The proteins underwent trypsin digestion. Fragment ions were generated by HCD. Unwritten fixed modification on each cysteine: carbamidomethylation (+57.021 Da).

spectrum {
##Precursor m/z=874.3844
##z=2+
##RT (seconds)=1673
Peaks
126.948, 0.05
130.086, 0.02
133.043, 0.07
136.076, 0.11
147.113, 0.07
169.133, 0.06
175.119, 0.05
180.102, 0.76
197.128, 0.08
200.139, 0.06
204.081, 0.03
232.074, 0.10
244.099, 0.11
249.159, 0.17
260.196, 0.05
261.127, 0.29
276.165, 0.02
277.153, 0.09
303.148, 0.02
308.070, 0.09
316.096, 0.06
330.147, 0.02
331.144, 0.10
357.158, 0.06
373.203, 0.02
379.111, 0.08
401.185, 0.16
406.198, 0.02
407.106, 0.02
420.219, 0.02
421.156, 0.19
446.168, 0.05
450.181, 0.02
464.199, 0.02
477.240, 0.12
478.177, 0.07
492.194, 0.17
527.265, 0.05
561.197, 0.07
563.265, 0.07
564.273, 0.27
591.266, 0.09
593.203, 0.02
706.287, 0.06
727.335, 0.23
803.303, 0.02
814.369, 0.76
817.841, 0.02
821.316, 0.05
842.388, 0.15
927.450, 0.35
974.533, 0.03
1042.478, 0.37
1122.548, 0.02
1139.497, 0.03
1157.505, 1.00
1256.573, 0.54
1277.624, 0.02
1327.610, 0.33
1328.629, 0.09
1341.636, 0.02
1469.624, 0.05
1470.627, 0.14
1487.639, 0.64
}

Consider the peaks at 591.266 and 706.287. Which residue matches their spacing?
The step is 115.021; aspartate (D) has residue mass 115.027 and matches it.

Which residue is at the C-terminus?
Arginine [R].

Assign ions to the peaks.
175.119 is y1+, 276.165 is y2+, 420.219 is y4+, 477.240 is y5+, 564.273 is y6+, 727.335 is y7+, 814.369 is y8+, 927.450 is y9+, 1042.478 is y10+, 1157.505 is y11+, 1256.573 is y12+, 1327.610 is y13+, 1487.639 is y14+, 817.841 is y15++, 261.127 is b2+, 421.156 is b3+, 492.194 is b4+, 591.266 is b5+, 706.287 is b6+, 821.316 is b7+, 1139.497 is y11-H2O+, 1469.624 is y14-H2O+, 197.128 is b2-CH4SO+, 357.158 is b3-CH4SO+, 527.265 is b5-CH4SO+, 803.303 is b7-H2O+, 464.199 is a4+, 563.265 is a5+, 842.388 is prec-CH4SO++, 204.081 is int(CA-CO), 232.074 is int(CA), 308.070 is int(M[Oxidation]C), 331.144 is int(CAV), 379.111 is int(M[Oxidation]CA), 446.168 is int(CAVD), 478.177 is int(M[Oxidation]CAV), 133.043 is C(cam) immonium, 136.076 is Y immonium

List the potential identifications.
LM[Oxidation]CAVDDISYSGGSTR, 99%

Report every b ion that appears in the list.
b2, b3, b4, b5, b6 and b7.

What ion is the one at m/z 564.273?
The ion at m/z 564.273 is y6+, corresponding to the last 6 residues (SGGSTR), charge 1+.